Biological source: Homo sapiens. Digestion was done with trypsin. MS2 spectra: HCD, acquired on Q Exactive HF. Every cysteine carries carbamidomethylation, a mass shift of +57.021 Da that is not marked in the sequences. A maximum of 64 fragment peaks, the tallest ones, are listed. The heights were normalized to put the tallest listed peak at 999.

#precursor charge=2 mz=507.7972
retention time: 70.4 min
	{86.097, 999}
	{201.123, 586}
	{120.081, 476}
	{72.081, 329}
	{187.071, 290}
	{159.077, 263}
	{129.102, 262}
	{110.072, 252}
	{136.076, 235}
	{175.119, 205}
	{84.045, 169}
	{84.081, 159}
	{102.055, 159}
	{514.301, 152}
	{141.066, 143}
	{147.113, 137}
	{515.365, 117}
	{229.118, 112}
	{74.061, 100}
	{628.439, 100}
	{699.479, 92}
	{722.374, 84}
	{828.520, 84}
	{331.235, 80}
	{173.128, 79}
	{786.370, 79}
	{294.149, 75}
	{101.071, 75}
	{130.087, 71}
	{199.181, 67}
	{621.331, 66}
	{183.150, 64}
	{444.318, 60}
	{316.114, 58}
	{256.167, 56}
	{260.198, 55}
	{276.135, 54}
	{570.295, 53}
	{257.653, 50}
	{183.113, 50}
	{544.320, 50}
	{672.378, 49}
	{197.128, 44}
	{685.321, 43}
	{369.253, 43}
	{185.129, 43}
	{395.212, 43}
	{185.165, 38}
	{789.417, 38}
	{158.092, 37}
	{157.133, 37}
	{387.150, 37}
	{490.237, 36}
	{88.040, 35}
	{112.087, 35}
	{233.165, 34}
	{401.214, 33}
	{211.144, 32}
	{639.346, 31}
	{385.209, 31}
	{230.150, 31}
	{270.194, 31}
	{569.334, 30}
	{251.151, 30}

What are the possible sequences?
GAEELALALK (confidence 0.85); GEAELALALK (confidence 0.10)
The order of two neighbouring residues is in doubt.

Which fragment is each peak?
147.113,y1
260.198,y2
331.235,y3
444.318,y4
515.365,y5
628.439,y6
387.150,b4
129.102,y1-H2O
130.087,y1-NH3
101.071,a2
256.167,int ALA
84.045,E-H2O immonium
84.081,K-NH3 immonium
86.097,L/I immonium
102.055,E immonium

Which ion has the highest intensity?
The ion L/I immonium gives the peak at m/z 86.097; it corresponds to the immonium ion of leucine or isoleucine.

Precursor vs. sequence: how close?
From the calculated m/z, 507.7951, an error of +4.1 ppm follows.

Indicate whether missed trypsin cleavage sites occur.
No.